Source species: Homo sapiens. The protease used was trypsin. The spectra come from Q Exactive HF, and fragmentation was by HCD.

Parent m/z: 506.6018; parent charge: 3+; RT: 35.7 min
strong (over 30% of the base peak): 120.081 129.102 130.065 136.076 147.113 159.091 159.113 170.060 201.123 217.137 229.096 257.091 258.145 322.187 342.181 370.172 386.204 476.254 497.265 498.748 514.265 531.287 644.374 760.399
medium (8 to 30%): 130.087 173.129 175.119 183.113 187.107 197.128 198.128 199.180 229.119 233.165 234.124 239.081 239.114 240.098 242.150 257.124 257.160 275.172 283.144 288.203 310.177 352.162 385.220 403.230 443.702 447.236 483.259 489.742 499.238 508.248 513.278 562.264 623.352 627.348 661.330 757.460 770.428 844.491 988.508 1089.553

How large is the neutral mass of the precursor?
Computed: 1516.784 Da. Method: (m/z − 1.00728) × 3.

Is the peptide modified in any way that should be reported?
Nope.

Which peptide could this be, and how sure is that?
* ISVETDIVVDHYK, near certain

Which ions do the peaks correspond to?
y(1)-H2O = 129.102, y(1)-NH3 = 130.087, immonium Y = 136.076, y(1) = 147.113, a(2) = 173.129, b(2)-H2O = 183.113, b(2) = 201.123, y(2) = 310.177, y(3) = 447.236, y(4) = 562.264, y(5) = 661.330, y(6) = 760.399, y(8) = 988.508, y(9) = 1089.553

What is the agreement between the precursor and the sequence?
Referenced to the computed m/z of 506.5997, the error is +4.1 ppm.

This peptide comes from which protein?
Heat shock protein 75 kDa, mitochondrial (TRAP1, Q12931), residues 548 to 560.